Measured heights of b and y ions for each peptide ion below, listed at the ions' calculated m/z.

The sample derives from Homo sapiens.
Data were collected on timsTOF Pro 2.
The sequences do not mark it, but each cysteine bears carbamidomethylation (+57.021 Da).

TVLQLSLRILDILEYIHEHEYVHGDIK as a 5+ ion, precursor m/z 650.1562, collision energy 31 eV
260.197	39	y2
314.207	30	b3
416.222	69	y7^2+
432.245	36	y4
442.266	100	b4
480.743	48	y8^2+
569.304	36	y5
613.794	47	y10^2+
642.382	43	b6
668.373	39	y6
682.323	68	y11^2+
738.865	40	y12^2+
755.466	55	b7
820.397	60	y13^2+
831.436	31	y7
884.918	62	y14^2+
941.460	52	y15^2+
960.479	57	y8
998.002	51	y16^2+
1024.651	40	b9
1055.516	55	y17^2+
1097.537	57	y9
1168.600	34	y19^2+
1252.762	25	b11

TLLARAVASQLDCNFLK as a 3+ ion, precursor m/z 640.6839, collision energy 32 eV
363.237	43	b7^2+
398.687	47	y6^2+
399.260	26	b4
442.272	40	b9^2+
455.229	55	y7^2+
521.308	20	y4
626.398	30	b6
647.827	25	y11^2+
681.339	54	y5
683.345	25	y12^2+
725.467	42	b7
757.393	27	b14^2+
796.366	77	y6
796.504	31	b8
796.914	28	y14^2+
830.927	24	b15^2+
853.456	100	y15^2+
883.536	61	b9
909.450	98	y7
909.998	41	y16^2+
1011.595	46	b10
1037.508	20	y8
1124.541	20	y9
1124.679	5	b11
1195.578	31	y10
1239.706	13	b12

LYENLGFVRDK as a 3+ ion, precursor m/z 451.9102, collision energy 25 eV
406.197	15	b3
418.241	28	y3
474.767	28	y8^2+
517.309	32	y4
520.240	30	b4
539.288	42	y9^2+
620.820	54	y10^2+
633.324	31	b5
664.378	45	y5
721.399	100	y6
834.483	43	y7
837.414	7	b7
948.526	26	y8

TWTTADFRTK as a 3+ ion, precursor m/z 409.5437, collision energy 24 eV
404.262	48	y3
419.725	100	y7^2+
470.248	14	y8^2+
551.330	21	y4
666.357	89	y5
737.394	55	y6
838.442	54	y7

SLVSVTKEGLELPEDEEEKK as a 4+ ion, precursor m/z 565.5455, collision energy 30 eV
275.208	76	y2
387.224	26	b4
404.250	61	y3
502.233	100	y8^2+
623.296	44	y10^2+
662.336	54	y5
772.870	83	y13^2+
777.362	55	y6
799.420	41	b15^2+
836.917	46	y14^2+
887.441	69	y15^2+
901.499	50	b9
906.405	34	y7
936.975	72	y16^2+
1003.458	81	y8
1086.568	57	y19^2+
1116.542	51	y9
1143.626	11	b11
1672.828	43	y14

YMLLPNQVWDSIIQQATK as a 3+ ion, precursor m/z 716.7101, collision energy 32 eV
319.198	15	y3
344.703	5	y6^2+
408.195	59	b3
444.761	41	y8^2+
447.256	44	y4
575.315	64	y5
595.314	100	y10^2+
618.332	23	b5
688.399	95	y6
732.375	45	b6
801.483	28	y7
814.426	68	y14^2+
860.433	48	b7
870.968	41	y15^2+
888.515	42	y8
927.510	61	y16^2+
959.502	45	b8
1003.542	49	y9
1145.581	56	b9
1189.621	58	y10
1460.724	34	b12
1573.808	27	b13

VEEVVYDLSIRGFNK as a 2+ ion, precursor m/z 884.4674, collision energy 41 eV
229.118	22	b2
261.156	22	y2
358.161	14	b3
457.229	100	b4
465.246	20	y4
556.298	36	b5
621.347	22	y5
719.361	22	b6
734.431	24	y6
821.463	14	y7
834.388	32	b7
934.547	18	y8
947.472	14	b8
1034.504	9	b9
1049.574	15	y9
1212.637	19	y10
1303.689	2	b11
1311.706	18	y11
1410.774	8	y12
1507.779	17	b13

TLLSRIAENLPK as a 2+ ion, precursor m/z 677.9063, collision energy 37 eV
244.166	77	y2
357.250	41	y3
415.255	29	b4
471.293	33	y4
571.356	31	b5
600.335	56	y5
671.372	41	y6
684.440	36	b6
755.477	16	b7
784.456	52	y7
884.520	58	b8
940.557	28	y8
998.563	97	b9
1027.589	52	y9
1111.647	100	b10
1140.674	35	y10

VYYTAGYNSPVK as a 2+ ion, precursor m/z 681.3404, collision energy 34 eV
263.139	38	b2
343.234	72	y3
426.202	44	b3
430.266	49	y4
527.250	43	b4
544.309	31	y5
598.287	33	b5
655.309	38	b6
707.372	14	y6
764.394	37	y7
835.431	85	y8
932.415	37	b8
936.479	100	y9
1019.447	40	b9
1099.542	61	y10
1262.605	40	y11